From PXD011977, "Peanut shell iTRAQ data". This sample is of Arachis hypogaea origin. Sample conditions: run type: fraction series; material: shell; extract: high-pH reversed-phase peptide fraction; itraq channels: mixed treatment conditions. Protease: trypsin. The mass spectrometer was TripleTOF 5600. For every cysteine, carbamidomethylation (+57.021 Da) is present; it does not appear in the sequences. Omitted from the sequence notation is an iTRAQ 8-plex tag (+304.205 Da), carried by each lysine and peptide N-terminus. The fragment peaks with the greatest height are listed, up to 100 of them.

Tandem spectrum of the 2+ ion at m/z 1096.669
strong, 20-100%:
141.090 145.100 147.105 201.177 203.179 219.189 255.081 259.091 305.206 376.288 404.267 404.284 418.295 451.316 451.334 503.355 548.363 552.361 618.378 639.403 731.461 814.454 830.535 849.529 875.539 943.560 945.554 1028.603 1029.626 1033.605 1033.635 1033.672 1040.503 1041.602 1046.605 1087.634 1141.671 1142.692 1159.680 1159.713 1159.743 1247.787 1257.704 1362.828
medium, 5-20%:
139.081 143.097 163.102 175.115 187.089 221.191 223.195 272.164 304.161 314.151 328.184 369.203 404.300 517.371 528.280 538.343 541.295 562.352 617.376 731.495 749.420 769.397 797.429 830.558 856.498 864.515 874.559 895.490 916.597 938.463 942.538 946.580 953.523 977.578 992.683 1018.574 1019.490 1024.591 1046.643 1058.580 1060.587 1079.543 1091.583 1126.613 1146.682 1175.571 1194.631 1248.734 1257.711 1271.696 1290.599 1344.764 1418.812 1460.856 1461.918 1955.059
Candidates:
- VVDLVDTLPSPLSTK (99%)
Modifications: only the fixed ones
Intensity explained: 28%
Bond coverage: 12 of 14
Species: Arachis hypogaea
Fragment ions: 328.184 is int VDL, 376.288 is a1, 404.284 is b1, 451.316 is y1, 503.355 is b2, 552.361 is y2, 618.378 is b3, 639.403 is y3, 731.461 is b4, 830.535 is b5, 849.529 is y5, 945.554 is b6, 1028.603 is b7-H2O, 1033.605 is y7, 1046.605 is b7, 1087.634 is parent-H2O^2, 1141.671 is b8-H2O, 1146.682 is y8, 1159.680 is b8, 1344.764 is y10-H2O